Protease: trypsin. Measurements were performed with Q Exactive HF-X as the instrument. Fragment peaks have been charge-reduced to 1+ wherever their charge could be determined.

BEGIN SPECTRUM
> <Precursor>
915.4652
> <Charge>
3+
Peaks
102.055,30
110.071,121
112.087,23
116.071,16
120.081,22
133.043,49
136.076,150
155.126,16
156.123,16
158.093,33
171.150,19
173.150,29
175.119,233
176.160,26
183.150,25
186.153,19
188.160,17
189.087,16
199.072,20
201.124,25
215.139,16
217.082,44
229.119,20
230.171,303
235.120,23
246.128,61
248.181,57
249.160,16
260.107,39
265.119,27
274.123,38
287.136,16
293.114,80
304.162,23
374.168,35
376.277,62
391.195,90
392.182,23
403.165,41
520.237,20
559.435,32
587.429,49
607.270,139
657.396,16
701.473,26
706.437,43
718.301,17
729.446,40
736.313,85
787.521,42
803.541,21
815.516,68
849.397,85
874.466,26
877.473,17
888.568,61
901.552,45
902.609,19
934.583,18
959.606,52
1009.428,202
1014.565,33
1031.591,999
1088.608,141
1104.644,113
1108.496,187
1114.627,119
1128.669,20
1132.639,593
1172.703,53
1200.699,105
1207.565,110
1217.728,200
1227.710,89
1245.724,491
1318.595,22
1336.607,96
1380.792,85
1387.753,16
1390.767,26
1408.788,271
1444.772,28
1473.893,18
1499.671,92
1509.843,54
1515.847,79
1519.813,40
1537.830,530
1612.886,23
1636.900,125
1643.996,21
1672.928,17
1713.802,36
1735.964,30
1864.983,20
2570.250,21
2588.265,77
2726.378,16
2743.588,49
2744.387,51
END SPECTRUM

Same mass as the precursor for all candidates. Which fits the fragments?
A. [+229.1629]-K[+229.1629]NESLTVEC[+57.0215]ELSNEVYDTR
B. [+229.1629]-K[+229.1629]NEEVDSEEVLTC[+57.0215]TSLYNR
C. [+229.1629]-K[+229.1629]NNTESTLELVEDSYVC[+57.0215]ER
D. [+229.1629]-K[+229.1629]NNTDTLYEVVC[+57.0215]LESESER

[+229.1629]-K[+229.1629]NNTDTLYEVVC[+57.0215]LESESER, listed as D.

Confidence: 99%
Peak labels:
1031.591 → b5
1132.639 → b6
1537.830 → b9
1245.724 → b7
230.171 → cleaved tag
1408.788 → b8
175.119 → y1
1009.428 → y8
1217.728 → a7
1108.496 → y9
136.076 → immonium Y
607.270 → y5
1636.900 → b10
1114.627 → b6-H2O
1104.644 → a6
1207.565 → y10
1336.607 → y11
1499.671 → y12
391.195 → y3
1227.710 → b7-H2O
849.397 → y7
1380.792 → a8
736.313 → y6
293.114 → int. YE
815.516 → b3
246.128 → int. C[+57.0215]L-CO
1509.843 → a9
2744.387 → precursor
133.043 → immonium C(cam)
587.429 → b1
217.082 → int. TD
787.521 → a3
403.165 → int. C[+57.0215]LE
1519.813 → b9-H2O
260.107 → int. VC[+57.0215]
274.123 → int. C[+57.0215]L
1713.802 → y14
374.168 → y3-NH3
1014.565 → b5-NH3
158.093 → y1-NH3
559.435 → a1
102.055 → immonium E
1735.964 → b11
265.119 → int. YE-CO
701.473 → b2
1390.767 → b8-H2O
201.124 → int. EV-CO
112.087 → immonium R-NH3
392.182 → int. YEV
304.162 → y2
1318.595 → y11-H2O
229.119 → int. EV
199.072 → int. TD-H2O
520.237 → y4
718.301 → y6-H2O
287.136 → y2-NH3
215.139 → int. TL
189.087 → int. TD-CO